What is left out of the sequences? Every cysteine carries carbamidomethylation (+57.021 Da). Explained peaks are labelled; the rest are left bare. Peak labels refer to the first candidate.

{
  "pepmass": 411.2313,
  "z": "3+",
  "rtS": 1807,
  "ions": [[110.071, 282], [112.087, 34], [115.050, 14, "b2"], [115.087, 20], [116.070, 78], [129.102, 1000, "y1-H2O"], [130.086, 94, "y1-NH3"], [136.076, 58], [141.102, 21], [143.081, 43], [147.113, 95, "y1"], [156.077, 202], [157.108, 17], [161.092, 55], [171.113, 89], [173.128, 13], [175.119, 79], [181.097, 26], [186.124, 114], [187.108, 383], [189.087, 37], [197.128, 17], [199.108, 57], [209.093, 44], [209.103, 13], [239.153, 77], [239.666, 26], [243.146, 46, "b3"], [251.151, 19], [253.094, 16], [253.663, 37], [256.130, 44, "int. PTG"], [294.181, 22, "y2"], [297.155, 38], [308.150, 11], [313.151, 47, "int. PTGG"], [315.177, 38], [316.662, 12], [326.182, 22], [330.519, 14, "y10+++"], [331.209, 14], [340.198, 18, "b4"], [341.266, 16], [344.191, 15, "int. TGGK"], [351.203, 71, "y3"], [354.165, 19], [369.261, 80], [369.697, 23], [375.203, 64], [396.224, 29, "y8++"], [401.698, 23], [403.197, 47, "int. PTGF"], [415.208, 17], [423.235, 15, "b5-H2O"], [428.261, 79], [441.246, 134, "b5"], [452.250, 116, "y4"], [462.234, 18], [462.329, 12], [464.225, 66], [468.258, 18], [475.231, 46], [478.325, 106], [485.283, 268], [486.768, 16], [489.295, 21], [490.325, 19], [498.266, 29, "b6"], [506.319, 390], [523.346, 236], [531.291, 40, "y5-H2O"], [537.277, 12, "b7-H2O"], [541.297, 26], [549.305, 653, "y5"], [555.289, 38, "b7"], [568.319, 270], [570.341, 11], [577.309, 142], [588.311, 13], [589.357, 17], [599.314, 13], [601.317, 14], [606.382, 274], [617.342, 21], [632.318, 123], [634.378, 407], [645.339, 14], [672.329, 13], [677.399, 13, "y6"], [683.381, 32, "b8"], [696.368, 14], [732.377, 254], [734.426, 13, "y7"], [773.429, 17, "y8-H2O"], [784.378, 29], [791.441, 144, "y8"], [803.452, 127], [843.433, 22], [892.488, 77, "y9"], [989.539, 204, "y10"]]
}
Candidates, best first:
- GGKPTGGKPTGFK (prob. 0.99)
Modifications: none | Formula: C55H90N16O16 | Precursor mass error: -0.0 ppm | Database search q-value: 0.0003

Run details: Proteolysis: trypsin. The mass spectrometer used for acquisition was Orbitrap Exploris 480.